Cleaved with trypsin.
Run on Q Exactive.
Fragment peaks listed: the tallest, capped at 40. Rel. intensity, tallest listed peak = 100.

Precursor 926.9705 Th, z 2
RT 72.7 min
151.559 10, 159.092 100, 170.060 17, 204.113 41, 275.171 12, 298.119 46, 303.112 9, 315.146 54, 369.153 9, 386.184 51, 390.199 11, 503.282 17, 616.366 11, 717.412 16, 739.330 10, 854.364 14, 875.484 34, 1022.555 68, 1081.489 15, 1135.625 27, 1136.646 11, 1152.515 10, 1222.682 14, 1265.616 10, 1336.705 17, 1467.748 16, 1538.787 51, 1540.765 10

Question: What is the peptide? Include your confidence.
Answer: WQAMNSIFSATLLDGAK - firm, 99%

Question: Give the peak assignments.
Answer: 275.171 y3; 390.199 y4; 503.282 y5; 616.366 y6; 717.412 y7; 875.484 y9; 1022.555 y10; 1135.625 y11; 1336.705 y13; 1467.748 y14; 1538.787 y15; 315.146 b2; 386.184 b3; 298.119 b2-NH3; 369.153 b3-NH3; 159.092 immonium W

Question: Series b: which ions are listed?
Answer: b2 and b3.

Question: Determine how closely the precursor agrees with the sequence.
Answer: theoretical_mz=926.9667; error=+4.1 ppm.

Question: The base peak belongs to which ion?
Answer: The ion at m/z 159.092 is immonium W, corresponding to the immonium ion of tryptophan.

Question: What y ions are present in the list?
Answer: y3, y4, y5, y6, y7, y9, y10, y11, y13, y14 and y15.